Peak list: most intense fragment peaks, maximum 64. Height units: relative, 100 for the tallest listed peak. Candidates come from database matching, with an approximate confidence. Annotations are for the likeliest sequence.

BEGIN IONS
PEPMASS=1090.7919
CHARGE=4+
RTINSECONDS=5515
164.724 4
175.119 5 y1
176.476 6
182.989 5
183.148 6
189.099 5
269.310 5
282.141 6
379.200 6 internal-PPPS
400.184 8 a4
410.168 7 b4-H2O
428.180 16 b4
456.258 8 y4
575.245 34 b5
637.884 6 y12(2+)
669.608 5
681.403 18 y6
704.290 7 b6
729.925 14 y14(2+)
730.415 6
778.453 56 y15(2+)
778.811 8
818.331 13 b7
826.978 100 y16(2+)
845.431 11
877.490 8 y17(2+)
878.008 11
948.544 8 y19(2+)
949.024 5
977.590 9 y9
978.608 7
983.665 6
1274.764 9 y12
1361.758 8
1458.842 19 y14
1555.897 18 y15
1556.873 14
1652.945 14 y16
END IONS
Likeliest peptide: [-17.0265]-QTTNFENPIYAQMENEQKESVAATPPPSPSLPAKPKPPSR
Reliability: high, 90%
Molecular formula: C192H299N51O63S; Mass error: -2.2 ppm; Cleavages seen: 14 of 39; Source protein: Low-density lipoprotein receptor-related protein 2 (LRP2, P98164); Protein positions: 4589-4628; Organism: Homo sapiens; Measured neutral mass: 4359.138 Da

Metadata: The sample comes from Homo sapiens. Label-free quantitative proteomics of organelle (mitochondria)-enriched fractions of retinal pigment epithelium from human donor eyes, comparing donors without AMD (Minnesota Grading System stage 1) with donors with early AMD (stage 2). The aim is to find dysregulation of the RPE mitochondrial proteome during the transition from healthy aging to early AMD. Sample conditions: material: retinal pigment epithelium, organelle-enriched fraction; clinical group: early AMD (Minnesota Grading System stage 2). Peptides were produced with trypsin as the protease. Analysis was carried out on Orbitrap Fusion Lumos.